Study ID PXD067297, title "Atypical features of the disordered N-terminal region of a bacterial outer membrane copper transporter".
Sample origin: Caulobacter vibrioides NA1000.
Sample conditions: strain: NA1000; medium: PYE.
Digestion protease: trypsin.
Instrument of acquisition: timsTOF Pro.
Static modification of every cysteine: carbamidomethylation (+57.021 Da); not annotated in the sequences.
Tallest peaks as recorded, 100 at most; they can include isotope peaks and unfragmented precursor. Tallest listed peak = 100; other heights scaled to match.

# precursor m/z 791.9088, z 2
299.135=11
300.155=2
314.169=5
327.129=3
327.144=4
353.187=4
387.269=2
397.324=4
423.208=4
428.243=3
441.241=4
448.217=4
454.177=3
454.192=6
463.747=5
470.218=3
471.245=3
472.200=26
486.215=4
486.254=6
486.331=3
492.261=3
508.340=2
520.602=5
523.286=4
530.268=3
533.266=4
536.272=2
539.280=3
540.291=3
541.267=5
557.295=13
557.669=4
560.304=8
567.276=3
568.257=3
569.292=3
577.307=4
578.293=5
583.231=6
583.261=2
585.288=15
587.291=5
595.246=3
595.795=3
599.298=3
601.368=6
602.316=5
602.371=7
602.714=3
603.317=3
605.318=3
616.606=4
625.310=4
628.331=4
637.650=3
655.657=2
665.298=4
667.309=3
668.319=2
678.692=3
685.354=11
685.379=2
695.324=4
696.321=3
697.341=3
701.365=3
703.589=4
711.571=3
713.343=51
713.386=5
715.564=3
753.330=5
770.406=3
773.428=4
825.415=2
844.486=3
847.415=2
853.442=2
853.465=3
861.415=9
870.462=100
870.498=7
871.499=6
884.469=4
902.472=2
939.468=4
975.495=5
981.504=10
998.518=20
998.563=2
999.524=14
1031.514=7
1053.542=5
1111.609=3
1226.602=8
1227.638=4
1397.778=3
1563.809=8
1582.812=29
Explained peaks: y3 +LVR (387.269), y4 +V (486.331), y5 +D (601.368), y8 +PGD (870.462), y9 +Q (998.518), y10 +L (1111.609), b5 (472.200), b6 +L (585.288), b7 +Q (713.343), y8-NH3 (853.442), y9-NH3 (981.504), y11-NH3++ (605.318), b5-H2O (454.192), b6-H2O (567.276), b7-H2O (695.324), GLE internal (300.155), LEDL internal (471.245), EDLQ internal (486.215), y9 isotope (999.524)
Top hit: GGLEDLQPGDDVLVR
Probability: 0.99
Elemental formula: C67H111N19O25; Mass error: +2.0 ppm; Bond coverage: 6 of 14; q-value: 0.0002; Organism: Caulobacter vibrioides; Residues the ladder does not order: G1-D5, P8-D10, L13-R15